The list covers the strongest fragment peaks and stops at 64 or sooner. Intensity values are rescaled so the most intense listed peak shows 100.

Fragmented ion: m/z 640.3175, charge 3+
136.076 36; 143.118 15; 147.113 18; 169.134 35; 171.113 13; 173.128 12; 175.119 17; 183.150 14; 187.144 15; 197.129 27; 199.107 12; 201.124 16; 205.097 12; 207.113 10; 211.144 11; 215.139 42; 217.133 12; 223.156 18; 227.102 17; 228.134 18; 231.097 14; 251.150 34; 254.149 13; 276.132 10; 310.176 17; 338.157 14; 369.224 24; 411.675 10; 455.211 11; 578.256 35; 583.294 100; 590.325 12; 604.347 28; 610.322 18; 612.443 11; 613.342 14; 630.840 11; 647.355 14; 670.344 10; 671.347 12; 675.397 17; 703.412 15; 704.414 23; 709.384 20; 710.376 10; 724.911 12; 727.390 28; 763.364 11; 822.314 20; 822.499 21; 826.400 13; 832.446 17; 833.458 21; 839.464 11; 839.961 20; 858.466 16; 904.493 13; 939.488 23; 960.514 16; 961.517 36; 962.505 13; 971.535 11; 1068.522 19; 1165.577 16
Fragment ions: 136.076 Y immonium | 147.113 y1 | 223.156 a2 | 251.150 b2 | 310.176 y2 | 338.157 b6^2 | 411.675 b7^2 | 578.256 b5 | 610.322 y5 | 671.347 y11^2 | 709.384 y6
Leading candidate: HLPDDPM(+15.99)FQLVSNVYK (prob. 99%)
Mass error: +0.6 ppm
Intensity explained: 19%
Bonds covered: 8 of 15
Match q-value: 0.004
Source protein: Citrate synthase (PSYICH_LOCUS8557, A0A9P0CYN4)
Location: 370-385
Taxon: Psylliodes chrysocephalus
Neutral mass: 1917.931 Da

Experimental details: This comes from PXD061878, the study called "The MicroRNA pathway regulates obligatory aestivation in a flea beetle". The sample was obtained from Psylliodes chrysocephalus. Sample conditions: material: whole body, adult females (pool of 4). Digest: trypsin. How were the spectra acquired? On Q Exactive, using HCD.